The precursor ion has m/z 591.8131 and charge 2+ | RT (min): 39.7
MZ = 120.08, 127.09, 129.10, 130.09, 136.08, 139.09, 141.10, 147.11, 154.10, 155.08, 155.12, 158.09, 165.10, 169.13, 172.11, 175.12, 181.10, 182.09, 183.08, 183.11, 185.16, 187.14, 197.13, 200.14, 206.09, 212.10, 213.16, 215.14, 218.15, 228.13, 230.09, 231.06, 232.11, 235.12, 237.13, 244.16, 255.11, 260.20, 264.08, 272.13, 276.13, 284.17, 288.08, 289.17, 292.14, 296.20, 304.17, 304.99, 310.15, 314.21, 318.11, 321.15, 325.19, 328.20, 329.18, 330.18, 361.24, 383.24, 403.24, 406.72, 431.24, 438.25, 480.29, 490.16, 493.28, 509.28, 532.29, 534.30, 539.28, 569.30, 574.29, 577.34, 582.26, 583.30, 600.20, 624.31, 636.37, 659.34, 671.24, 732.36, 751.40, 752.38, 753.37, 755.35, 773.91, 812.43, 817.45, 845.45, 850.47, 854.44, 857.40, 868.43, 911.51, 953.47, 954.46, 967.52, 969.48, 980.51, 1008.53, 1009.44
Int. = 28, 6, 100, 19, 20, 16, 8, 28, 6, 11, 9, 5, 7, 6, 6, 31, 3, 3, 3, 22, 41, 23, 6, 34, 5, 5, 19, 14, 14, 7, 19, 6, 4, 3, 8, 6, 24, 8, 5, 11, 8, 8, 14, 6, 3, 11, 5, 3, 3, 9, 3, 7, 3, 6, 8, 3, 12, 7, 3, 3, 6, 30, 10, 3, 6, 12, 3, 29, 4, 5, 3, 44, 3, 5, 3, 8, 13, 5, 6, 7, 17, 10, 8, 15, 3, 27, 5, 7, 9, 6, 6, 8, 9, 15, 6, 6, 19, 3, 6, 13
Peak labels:
| m/z | ion |
|---|---|
| 175.12 | y1+ |
| 812.43 | y6+ |
| 406.72 | y6++ |
| 534.30 | y8++ |
| 272.13 | b2+ |
| 569.30 | b5+ |
| 732.36 | b6+ |
| 845.45 | b7+ |
| 158.09 | y1-NH3+ |
| 321.15 | y2-NH3+ |
| 255.11 | b2-NH3+ |
| 817.45 | a7+ |
| 583.30 | p-NH3++ |
| 136.08 | imm Y |
Best hit: DRVPTYLYR (99%)
Formula: C54H83N15O15
Monoisotopic mass: 1181.6193 Da
Precursor mass error: -6.5 ppm
Matched intensity: 16%
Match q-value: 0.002
Source protein: Caspase-7 (Casp7, P97864)
Organism: Mus musculus
Residues the ladder does not order: P4-T5
Probably co-isolated: NLPPSGTVSSSGIPPHVK, 3+, precursor 591.99. Ions: y1+ 147.11, b2+ 228.13, b3+ 325.19, y3+ 383.24, y4+ 480.29, y5+ 577.34

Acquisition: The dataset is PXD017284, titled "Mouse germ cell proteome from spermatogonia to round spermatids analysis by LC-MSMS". The sample analysed here came from Mus musculus. The sample: material: male germ cells; fraction: fraction 4. Enzyme used for proteolysis: trypsin. Which instrument and fragmentation? Q Exactive HF and HCD.